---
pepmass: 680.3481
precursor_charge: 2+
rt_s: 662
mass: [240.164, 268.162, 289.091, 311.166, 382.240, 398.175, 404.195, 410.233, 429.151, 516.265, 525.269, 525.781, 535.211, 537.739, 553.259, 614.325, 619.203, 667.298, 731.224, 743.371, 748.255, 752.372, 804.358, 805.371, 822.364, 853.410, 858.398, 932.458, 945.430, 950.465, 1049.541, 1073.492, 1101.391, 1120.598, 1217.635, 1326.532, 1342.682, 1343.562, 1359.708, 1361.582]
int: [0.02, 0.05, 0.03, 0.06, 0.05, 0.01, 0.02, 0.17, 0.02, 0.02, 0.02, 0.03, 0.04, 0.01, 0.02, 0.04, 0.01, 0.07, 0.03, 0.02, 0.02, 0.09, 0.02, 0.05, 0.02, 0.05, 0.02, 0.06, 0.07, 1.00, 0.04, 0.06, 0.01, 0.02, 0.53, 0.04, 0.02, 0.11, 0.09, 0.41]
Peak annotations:
752.372,y8
853.410,y9 +T
950.465,y10 +P
1049.541,y11 +V
525.269,y11++
1217.635,y13 +PA
311.166,b4
410.233,b5 +V
932.458,y10-H2O
516.265,y11-H2O++
382.240,a5
268.162,internal-PAV
Call: AAPAVPTAPAGGDHK (confidence 90%)
Chemical formula: C59H94N18O19
Monoisotopic mass: 1358.6943 Da
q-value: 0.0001
Residues whose order the peaks leave open: P3-A4, A8-K15

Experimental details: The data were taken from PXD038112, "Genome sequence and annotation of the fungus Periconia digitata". Source species: Periconia digitata. Recorded for this sample: strain: Y3 (CNCM I-4278); material: mycelium. The peptides result from digestion with trypsin. Acquisition was done on timsTOF Pro.